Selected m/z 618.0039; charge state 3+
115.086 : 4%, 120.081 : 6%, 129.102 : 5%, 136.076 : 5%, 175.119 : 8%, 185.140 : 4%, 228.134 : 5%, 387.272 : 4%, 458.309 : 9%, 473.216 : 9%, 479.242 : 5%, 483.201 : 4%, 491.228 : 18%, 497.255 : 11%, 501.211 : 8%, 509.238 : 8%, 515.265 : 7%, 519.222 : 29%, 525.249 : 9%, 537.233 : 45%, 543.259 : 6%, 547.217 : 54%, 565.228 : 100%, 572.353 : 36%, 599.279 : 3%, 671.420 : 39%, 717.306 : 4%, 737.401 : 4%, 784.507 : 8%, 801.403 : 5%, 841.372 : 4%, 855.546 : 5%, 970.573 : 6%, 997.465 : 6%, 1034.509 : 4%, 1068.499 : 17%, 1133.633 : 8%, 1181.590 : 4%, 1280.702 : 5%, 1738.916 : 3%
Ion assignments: 671.420 y6; 572.353 y5; 1068.499 b9; 458.309 y4; 1133.633 y10; 784.507 y7; 175.119 y1; 970.573 y9; 120.081 Imm-F; 997.465 b8; 136.076 Imm-Y; 1280.702 y11; 855.546 y8; 228.134 b2; 387.272 y3; 1181.590 b10; 1738.916 y15
Matches: {"INTDKFYDAIVNALVR": "99%"}
Mass error: +0.4 ppm; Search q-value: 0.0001; Residues the ladder does not order: T3-K5, L14-V15

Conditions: The peptides result from digestion with trypsin.